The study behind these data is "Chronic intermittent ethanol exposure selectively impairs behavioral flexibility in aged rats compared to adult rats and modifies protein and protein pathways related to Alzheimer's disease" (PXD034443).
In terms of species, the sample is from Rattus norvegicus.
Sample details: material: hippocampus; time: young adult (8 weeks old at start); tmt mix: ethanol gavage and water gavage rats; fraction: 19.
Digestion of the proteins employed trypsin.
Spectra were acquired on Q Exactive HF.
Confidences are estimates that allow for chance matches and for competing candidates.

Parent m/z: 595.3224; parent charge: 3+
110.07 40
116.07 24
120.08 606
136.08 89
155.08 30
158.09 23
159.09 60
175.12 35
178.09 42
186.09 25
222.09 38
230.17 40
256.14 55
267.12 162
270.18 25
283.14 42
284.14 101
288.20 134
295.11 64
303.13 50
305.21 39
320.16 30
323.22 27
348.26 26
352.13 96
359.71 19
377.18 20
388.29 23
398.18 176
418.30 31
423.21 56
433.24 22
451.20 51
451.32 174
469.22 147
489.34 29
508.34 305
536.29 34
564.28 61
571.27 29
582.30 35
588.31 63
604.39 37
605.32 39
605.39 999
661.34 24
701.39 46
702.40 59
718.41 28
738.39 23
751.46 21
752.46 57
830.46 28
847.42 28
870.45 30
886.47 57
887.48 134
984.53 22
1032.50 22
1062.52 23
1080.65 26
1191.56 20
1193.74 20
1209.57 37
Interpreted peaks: {"y3+": 605.39, "immonium F": 120.08, "y2+": 508.34, "internal PWN": 398.18, "y1+": 451.32, "a2+": 267.12, "internal PWNA": 469.22, "internal PW": 284.14, "b3+": 352.13, "immonium Y": 136.08, "b2+": 295.11, "b5+": 564.28, "immonium W": 159.09, "y4+": 752.46, "a4+": 423.21, "internal PW-CO": 256.14, "b4+": 451.20, "whole tag": 305.21, "a5+": 536.29, "internal PG": 155.08, "internal YGV": 320.16, "b7+": 847.42, "internal NA": 186.09, "b6+": 661.34, "internal NA-CO": 158.09, "internal YGVL": 433.24, "b9+": 1032.50}
Sequences that fit:
1. MYGVLPWNAFPGK[+304.2071] (confidence 99%)
Modified residues: a TMTpro tag on K13
Formula: C80[13C]7H127N17[15N]2O19S
Matched intensity: 71%
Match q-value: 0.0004